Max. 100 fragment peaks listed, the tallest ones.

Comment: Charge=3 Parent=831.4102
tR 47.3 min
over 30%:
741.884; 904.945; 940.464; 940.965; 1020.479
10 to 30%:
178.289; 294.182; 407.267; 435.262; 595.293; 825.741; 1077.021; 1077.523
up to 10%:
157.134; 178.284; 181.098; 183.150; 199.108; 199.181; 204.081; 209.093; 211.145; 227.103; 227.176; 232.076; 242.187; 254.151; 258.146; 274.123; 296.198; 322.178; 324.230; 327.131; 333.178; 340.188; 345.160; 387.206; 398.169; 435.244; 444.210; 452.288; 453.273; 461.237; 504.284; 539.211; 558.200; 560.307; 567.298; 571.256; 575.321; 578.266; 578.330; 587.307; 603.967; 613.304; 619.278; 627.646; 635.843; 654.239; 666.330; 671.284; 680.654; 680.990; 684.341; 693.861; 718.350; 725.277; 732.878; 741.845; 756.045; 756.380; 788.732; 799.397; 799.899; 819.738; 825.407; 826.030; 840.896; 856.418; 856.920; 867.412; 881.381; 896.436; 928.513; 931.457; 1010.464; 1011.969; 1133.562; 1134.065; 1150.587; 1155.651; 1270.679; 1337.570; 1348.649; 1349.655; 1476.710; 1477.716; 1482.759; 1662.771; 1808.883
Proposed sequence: EPILC[Carbamidomethyl]APNDPDDARPLSAVQGEK (firm, 99%)
Matched intensity: 82%; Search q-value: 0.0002; Taxon: Escherichia coli; Observed mass: 2491.209 Da; Residues whose order the peaks leave open: E1-P2, P10-D11, A13-R14, P15-A18, G21-K23
Annotated peaks: 183.150 PI-CO internal, 199.108 a2, 199.181 IL-CO internal, 204.081 C[Carbamidomethyl]A-CO internal, 209.093 b2-H2O, 211.145 PI internal, 227.103 b2, 227.176 IL internal, 232.076 C[Carbamidomethyl]A internal, 258.146 y2-H2O, 274.123 LC[Carbamidomethyl] internal, 322.178 b3-H2O, 324.230 PIL internal, 327.131 PND internal, 333.178 y3, 340.188 b3, 345.160 LC[Carbamidomethyl]A internal, 387.206 ILC[Carbamidomethyl] internal, 398.169 APND internal, 435.262 b4-H2O, 444.210 y4-NH3, 453.273 b4, 461.237 y4, 539.211 PNDPD internal, 560.307 y5, 578.330 y11++, 595.293 b5-H2O, 613.304 b5, 635.843 y12++, 654.239 PNDPDD internal, 666.330 b6-H2O, 684.341 b6, 718.350 y20+++, 732.878 y14-H2O++, 741.884 y14++, 756.045 y21+++, 756.380 y21+++ isotope, 799.397 y15++, 799.899 y15++ isotope, 825.407 precursor-H2O+++, 825.741 precursor-NH3+++, 856.418 y16++, 856.920 y16++ isotope, 896.436 y17-NH3++, 904.945 y17++, 928.513 y9, 940.464 y18++, 940.965 y18++ isotope, 1010.464 b9, 1011.969 y19-NH3++, 1020.479 y19++, 1077.021 y20++, 1077.523 y20++ isotope, 1133.562 y21++, 1134.065 y21++ isotope, 1155.651 y11, 1270.679 y12, 1337.570 b12, 1482.759 y14, 1808.883 y17

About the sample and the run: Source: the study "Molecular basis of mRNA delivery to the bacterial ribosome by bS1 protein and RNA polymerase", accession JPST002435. The specimen is from Escherichia coli. Sample conditions: fraction: peptide SEC fraction 8. Digested with trypsin. Instrument: Orbitrap Fusion Lumos; fragmentation: HCD.